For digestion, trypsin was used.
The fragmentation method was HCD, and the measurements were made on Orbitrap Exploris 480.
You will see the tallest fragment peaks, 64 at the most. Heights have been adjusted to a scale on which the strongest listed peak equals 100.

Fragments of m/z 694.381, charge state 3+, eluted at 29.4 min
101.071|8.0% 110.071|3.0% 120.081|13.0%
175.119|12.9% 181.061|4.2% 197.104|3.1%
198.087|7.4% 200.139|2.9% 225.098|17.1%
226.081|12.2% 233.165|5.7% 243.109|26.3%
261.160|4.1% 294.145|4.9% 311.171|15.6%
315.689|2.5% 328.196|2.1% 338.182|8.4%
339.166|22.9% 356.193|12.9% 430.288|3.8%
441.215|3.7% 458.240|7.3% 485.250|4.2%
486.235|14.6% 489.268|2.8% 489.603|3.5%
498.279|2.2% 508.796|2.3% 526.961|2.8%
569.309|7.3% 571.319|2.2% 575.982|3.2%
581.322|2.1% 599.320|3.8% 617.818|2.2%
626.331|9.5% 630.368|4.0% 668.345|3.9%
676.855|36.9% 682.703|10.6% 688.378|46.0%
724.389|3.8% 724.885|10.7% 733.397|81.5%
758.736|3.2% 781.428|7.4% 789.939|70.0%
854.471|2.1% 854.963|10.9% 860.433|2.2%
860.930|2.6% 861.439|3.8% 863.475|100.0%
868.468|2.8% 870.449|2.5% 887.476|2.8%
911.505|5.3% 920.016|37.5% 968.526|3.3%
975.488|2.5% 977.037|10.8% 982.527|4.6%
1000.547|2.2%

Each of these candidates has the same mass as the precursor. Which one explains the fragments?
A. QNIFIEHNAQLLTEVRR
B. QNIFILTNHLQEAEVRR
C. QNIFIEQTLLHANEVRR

Answer: B

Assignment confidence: high
Identified fragments: y14(2+) 863.475 | y12(2+) 733.397 | y13(2+) 789.939 | precursor-18(3+) 688.378 | y15(2+) 920.016 | y11(2+) 676.855 | b2 243.109 | b3-17 339.166 | b2-18 225.098 | b4-17 486.235 | Imm-F 120.081 | b3 356.193 | y1 175.119 | b2-17 226.081 | y14-17(2+) 854.963 | y16(2+) 977.037 | y12-17(2+) 724.885 | y10(2+) 626.331 | b3-18 338.182 | a1 101.071 | y13-17(2+) 781.428 | y9(2+) 569.309 | int IF-28 233.165 | y15-17(2+) 911.505 | b4-18 485.250 | int IF 261.160 | y5 630.368 | y11-17(2+) 668.345 | b5-17 599.320 | y3 430.288 | y12-18(2+) 724.389 | y16-17(2+) 968.526 | y14(3+) 575.982 | Imm-H 110.071 | y7 887.476 | y5(2+) 315.689 | y7-17 870.449 | y8 1000.547 | y10-17(2+) 617.818 | y14-18(2+) 854.471 | a3 328.196